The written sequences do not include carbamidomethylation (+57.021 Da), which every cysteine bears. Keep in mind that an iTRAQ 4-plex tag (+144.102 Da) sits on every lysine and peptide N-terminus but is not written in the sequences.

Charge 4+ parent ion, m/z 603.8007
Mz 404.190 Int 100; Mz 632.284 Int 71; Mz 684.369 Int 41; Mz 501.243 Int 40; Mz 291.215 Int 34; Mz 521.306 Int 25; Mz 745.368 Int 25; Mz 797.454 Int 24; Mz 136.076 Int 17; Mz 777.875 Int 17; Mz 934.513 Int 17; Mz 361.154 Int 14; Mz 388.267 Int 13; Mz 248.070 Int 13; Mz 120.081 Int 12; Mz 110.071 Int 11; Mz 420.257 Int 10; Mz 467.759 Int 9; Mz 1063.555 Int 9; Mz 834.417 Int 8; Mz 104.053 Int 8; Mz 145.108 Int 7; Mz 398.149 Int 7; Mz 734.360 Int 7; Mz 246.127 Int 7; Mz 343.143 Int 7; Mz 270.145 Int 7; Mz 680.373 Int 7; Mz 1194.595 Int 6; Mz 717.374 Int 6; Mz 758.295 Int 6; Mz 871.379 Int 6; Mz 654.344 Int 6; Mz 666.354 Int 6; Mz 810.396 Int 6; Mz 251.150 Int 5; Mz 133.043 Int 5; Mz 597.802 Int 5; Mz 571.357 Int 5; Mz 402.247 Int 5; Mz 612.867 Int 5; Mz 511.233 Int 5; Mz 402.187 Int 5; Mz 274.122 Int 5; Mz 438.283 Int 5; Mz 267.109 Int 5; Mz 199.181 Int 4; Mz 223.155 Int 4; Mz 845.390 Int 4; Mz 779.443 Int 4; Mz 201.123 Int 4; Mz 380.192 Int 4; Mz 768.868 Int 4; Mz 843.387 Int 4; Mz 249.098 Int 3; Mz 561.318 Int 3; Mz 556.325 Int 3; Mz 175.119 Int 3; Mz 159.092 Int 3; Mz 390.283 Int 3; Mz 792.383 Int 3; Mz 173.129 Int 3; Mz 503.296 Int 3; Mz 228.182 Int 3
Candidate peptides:
* SGDPMILSCLMEHLYTEK (99%)
Molecular formula: C99[13C]6H170N24[15N]2O32S3 | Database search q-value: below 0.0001 | From protein: Golgi apparatus protein 1 (Glg1, Q61543) | Taxon: Mus musculus | Measured neutral mass: 2411.174 Da
Fragment matches: immonium M (104.053); immonium H (110.071); immonium C(cam) (133.043); immonium Y (136.076); cleaved tag (145.108); internal LS-CO (173.129); internal LS (201.123); internal HL-CO (223.155); internal CL-CO (246.127); internal SC (248.070); internal EH-H2O (249.098); internal HL (251.150); internal EH (267.109); internal CL (274.122); y1 (291.215); internal LSC-H2O (343.143); internal LSC (361.154); internal EHL (380.192); internal MEH (398.149); y2-H2O (402.247); b3 (404.190); y2 (420.257); y6(2+) (467.759); b4 (501.243); y3-H2O (503.296); internal LMEH (511.233); y3 (521.306); y8(2+) (597.802); b5 (632.284); y9(2+) (654.344); y4-H2O (666.354); y4 (684.369); a6 (717.374); y10(2+) (734.360); b6 (745.368); y11-H2O(2+) (768.868); y11(2+) (777.875); y5-H2O (779.443); y5 (797.454); y12(2+) (834.417); y6 (934.513); y7 (1063.555); y8 (1194.595)

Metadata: In terms of species, the sample is from Mus musculus. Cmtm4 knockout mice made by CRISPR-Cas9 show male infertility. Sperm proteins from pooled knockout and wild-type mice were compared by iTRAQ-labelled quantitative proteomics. Conditions of this sample: material: sperm; itraq mix: Cmtm4 knockout and wild type. The proteins underwent trypsin digestion. Acquired on Q Exactive.